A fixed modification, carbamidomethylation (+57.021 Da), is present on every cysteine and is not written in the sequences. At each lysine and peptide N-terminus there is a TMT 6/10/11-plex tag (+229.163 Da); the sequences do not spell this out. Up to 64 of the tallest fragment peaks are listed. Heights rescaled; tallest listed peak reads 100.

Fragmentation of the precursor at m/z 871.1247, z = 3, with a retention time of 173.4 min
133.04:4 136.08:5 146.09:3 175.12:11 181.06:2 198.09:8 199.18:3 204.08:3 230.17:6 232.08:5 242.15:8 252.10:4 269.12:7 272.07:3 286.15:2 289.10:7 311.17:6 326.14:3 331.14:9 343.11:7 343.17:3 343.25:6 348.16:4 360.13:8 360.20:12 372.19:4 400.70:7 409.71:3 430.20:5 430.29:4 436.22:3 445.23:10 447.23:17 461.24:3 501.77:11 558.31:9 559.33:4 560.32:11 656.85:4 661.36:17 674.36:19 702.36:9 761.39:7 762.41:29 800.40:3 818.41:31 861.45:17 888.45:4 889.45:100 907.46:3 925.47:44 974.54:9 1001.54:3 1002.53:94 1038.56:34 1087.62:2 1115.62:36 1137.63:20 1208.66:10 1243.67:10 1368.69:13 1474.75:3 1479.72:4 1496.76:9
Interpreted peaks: y_1 +R (175.12); y_3 +GQ (360.20); y_4 +S (447.23); y_5 +I (560.32); y_6 +T (661.36); y_7 +T (762.41); y_8 +Y (925.47); y_9 +L (1038.56); y_10 +V (1137.63); y_11 +A (1208.66); y_12 +C (1368.69); y_13 +Q (1496.76); b_1 +L (343.25); b_2 +S (430.29); b_3 +E (559.33); b_4 +D (674.36); b_5 +S (761.39); b_6 +G (818.41); b_7 +A (889.45); b_8 +L (1002.53); b_9 +I (1115.62); b_10 +Q (1243.67); b_12 +CA (1474.75); y_2-NH3 (286.15); y_3-NH3 (343.17); y_4-NH3 (430.20); y_8-H2O (907.46); y_13-NH3 (1479.72); b_6-H2O (800.40); a_7 (861.45); a_8 (974.54); a_9 (1087.62); int CA-CO (204.08); int CA (232.08); int IQ (242.15); int QC (289.10); int CAV (331.14); int QCA (360.13); immonium C(cam) (133.04); immonium Y (136.08); intact tag (230.17)
Possible peptides: {"LSEDSGALIQCAVLYTTISGQR": 0.99}
Chemical formula: C109[13C]4H188N29[15N]O38S; Mass error: -0.1 ppm; Protein match: Protein transport protein Sec24D (SEC24D, O94855); Residues: 737-758; Observed mass: 2610.352 Da

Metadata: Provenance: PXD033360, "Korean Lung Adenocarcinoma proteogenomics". The origin of the sample is Homo sapiens. Recorded for this sample: material: lung tissue; clinical group: never-smoker lung adenocarcinoma without EGFR or ALK alteration; extract: tryptic peptides, high-pH reversed-phase fraction, global proteome; fraction: 9. Proteins were cut into peptides with trypsin. Peptides were fragmented with HCD and the spectra were recorded on Q Exactive.